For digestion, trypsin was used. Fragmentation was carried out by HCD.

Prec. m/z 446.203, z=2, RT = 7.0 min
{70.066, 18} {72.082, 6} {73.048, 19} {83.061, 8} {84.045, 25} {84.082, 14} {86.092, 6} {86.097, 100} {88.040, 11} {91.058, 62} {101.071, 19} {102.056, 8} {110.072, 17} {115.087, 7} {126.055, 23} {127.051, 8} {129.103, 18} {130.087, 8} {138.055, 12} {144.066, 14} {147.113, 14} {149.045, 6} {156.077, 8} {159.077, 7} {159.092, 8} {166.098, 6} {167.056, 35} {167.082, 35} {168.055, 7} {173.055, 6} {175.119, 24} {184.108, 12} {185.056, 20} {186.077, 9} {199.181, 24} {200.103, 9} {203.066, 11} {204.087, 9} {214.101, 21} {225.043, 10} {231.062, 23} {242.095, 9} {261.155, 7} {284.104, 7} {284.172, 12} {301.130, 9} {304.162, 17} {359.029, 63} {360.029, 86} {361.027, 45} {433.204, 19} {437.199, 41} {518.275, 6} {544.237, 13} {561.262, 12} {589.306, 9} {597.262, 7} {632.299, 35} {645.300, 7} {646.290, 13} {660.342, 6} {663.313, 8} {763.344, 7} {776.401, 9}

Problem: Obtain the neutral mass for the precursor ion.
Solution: 890.391 Da, i.e. (m/z − 1.00728) × 2.

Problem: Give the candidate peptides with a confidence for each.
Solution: QMAQEER
Posterior probability: 99%

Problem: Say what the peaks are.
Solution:
m/z 175.119: y1 +R
m/z 304.162: y2 +E
m/z 433.204: y3 +E
m/z 561.262: y4 +Q
m/z 632.299: y5 +A
m/z 763.344: y6 +M
m/z 544.237: y4-NH3
m/z 242.095: b2-H2O
m/z 101.071: a1
m/z 437.199: p-H2O++
m/z 84.045: imm E-H2O
m/z 102.056: imm E

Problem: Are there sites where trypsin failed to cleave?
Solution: No missed cleavages.